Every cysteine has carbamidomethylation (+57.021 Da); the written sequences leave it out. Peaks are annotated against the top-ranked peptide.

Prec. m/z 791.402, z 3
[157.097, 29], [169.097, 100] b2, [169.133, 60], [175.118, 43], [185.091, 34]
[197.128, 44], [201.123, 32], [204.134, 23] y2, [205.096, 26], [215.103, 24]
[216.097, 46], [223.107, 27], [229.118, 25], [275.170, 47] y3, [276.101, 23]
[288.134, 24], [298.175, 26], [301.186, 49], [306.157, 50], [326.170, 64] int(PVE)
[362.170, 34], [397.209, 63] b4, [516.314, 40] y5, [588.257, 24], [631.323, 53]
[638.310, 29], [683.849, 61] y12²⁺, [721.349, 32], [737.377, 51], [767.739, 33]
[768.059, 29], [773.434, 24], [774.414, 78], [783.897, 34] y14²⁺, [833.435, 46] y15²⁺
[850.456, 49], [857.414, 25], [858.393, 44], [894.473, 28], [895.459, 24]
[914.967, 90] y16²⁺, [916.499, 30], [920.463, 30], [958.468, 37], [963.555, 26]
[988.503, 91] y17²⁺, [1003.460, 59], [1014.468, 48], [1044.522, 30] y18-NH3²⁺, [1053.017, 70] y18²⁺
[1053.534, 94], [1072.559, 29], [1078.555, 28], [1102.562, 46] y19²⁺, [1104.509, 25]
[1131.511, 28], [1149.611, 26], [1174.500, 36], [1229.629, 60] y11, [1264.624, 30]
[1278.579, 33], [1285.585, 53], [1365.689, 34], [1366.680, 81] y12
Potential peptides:
  APVEFYVTVHGEQYHVQIAGK (90%)
Modified residues: none; Elemental formula: C110H162N28O31; Cleavages seen: 11 of 20; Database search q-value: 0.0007; Measured neutral mass: 2371.184 Da

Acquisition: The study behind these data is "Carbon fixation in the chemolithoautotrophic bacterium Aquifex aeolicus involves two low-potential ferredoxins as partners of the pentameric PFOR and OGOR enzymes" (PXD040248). The sample under study is from Aquifex aeolicus. Recorded for this sample: strain: VF5; material: cells; medium: SME mineral medium with thiosulfate under H2/CO2; time: late exponential phase; extract: total protein extract (5% SDS), S-Trap digestion. Protein cleavage by trypsin. Instrument: Q Exactive, HCD.